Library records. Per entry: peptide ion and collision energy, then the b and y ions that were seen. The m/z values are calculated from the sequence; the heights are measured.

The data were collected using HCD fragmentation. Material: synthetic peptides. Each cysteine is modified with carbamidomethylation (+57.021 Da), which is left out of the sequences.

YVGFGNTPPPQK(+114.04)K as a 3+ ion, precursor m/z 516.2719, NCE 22
[147.113,3] <y1>
[263.139,28] <b2>
[307.685,1] <y4^2+>
[320.160,3] <b3>
[389.251,2] <y2>
[404.737,57] <y6^2+>
[455.261,4] <y7^2+>
[467.229,2] <b4>
[524.250,1] <b5>
[540.793,4] <y9^2+>
[614.362,22] <y4>
[638.293,4] <b6>
[642.838,100] <y11^2+>
[692.373,10] <y12^2+>
[711.415,33] <y5>
[739.341,16] <b7>
[808.468,36] <y6>
[836.394,1] <b8>
[909.515,3] <y7>

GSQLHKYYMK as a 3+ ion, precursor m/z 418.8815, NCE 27
[145.061,50] <b2>
[147.113,80] <y1>
[273.119,7] <b3>
[278.153,27] <y2>
[366.691,25] <y5^2+>
[435.221,100] <y6^2+>
[441.217,34] <y3>
[489.246,7] <b8^2+>
[491.763,98] <y7^2+>
[523.262,9] <b5>
[554.766,9] <b9^2+>
[555.792,59] <y8^2+>
[599.308,36] <y9^2+>
[604.280,71] <y4>
[732.375,46] <y5>
[869.434,34] <y6>

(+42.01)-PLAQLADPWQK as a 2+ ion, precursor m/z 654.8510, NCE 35
[147.113,9] <y1>
[253.155,100] <b2>
[275.171,13] <y2>
[324.192,52] <b3>
[452.250,14] <b4>
[461.251,6] <y3>
[558.303,82] <y4>
[565.334,13] <b5>
[636.372,1] <b6>
[673.330,9] <y5>
[744.367,14] <y6>
[857.452,16] <y7>
[985.510,7] <y8>
[1056.547,9] <y9>
[1169.631,2] <y10>

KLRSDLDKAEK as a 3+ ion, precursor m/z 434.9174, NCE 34
[147.113,53] <y1>
[238.147,6] <y4^2+>
[276.155,16] <y2>
[300.677,14] <b5^2+>
[347.193,34] <y3>
[352.203,11] <y6^2+>
[414.732,11] <b7^2+>
[475.287,27] <y4>
[478.780,7] <b8^2+>
[514.298,21] <b9^2+>
[531.283,14] <y9^2+>
[578.820,33] <b10^2+>
[587.825,100] <y10^2+>
[590.314,27] <y5>
[600.346,29] <b5>
[703.398,13] <y6>
[713.430,10] <b6>
[828.457,56] <b7>
[905.457,4] <y8>
[956.552,4] <b8>